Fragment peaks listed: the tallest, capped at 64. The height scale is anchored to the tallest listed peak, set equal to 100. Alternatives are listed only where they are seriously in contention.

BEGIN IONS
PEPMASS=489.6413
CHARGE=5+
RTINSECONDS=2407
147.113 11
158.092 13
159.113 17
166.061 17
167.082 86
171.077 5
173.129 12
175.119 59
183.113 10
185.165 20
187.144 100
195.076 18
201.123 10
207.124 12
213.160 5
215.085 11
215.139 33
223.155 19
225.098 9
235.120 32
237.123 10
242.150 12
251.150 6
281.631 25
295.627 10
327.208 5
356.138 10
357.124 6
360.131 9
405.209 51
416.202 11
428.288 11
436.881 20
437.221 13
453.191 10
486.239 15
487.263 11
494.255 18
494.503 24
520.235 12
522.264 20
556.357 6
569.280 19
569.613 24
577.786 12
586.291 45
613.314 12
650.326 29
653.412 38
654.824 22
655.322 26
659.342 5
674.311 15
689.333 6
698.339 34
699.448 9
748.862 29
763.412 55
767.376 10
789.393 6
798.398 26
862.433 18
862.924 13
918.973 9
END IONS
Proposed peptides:
1. QMNPHIQVTSHQNRVGPDTER, probability 99%
PTMs: none | Formula: C100H162N36O34S | Intensity explained: 38% | Bond coverage: 12 of 20 | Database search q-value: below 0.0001 | Source protein: Ubiquitin-like modifier-activating enzyme 1 (UBA1, A0A9L0SGW6) | Residues: 498-518 | Observed mass: 2443.170 Da | Residues the ladder does not order: Q1-H5, N13-V15, G16-P17, T19-E20
Annotation: {"y1": 175.119, "y3": 405.209, "y4": 520.235, "y6": 674.311, "y9^2": 522.264, "y10^2": 586.291, "y11^2": 654.824, "y11^3": 436.881, "y12^2": 698.339, "y13^2": 748.862, "y14^2": 798.398, "y15^2": 862.433, "y16^2": 918.973, "y1-NH3": 158.092, "y10-NH3^2": 577.786, "y12-H2O^2": 689.333, "y14-H2O^2": 789.393, "b3-H2O": 356.138, "b3-NH3": 357.124, "b4-H2O": 453.191, "b5-H2O^2": 295.627, "b7-H2O^2": 416.202, "parent-NH3^5": 486.239, "y11^2+i": 655.322}

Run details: Sample organism: Equus caballus. Proteins were subjected to digestion with trypsin. Fragmentation mode: HCD.